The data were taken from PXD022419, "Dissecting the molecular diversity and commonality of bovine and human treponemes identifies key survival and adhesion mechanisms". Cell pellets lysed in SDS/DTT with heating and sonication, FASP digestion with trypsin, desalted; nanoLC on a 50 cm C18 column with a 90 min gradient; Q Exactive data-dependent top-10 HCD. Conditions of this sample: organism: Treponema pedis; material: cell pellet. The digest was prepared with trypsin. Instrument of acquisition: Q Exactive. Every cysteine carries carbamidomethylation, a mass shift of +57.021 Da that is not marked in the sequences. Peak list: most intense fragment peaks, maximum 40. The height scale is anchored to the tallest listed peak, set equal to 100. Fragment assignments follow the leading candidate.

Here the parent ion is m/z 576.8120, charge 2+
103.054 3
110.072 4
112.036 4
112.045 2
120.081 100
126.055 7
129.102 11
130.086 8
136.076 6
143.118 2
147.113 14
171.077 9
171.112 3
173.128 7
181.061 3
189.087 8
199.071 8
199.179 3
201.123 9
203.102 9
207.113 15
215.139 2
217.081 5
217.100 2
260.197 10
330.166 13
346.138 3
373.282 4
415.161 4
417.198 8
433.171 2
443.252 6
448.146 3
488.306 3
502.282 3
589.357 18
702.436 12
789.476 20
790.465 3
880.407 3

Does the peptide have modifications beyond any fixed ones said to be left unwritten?
No, none to report.

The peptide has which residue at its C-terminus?
K (lysine).

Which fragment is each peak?
147.113 y1 +K | 260.197 y2 +L | 373.282 y3 +I | 488.306 y4 +D | 589.357 y5 +T | 702.436 y6 +L | 789.476 y7 +S | 217.081 b2 +ES | 129.102 y1-H2O | 130.086 y1-NH3 | 199.071 b2-H2O | 346.138 b3-H2O | 433.171 b4-H2O | 189.087 a2 | 173.128 int SL-CO | 201.123 int SL | 215.139 int LT | 330.166 int LTD | 417.198 int SLTD | 443.252 int LTDI | 120.081 immonium F

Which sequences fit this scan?
ESFSLTDILK
Certainty: almost certain
Next best: none close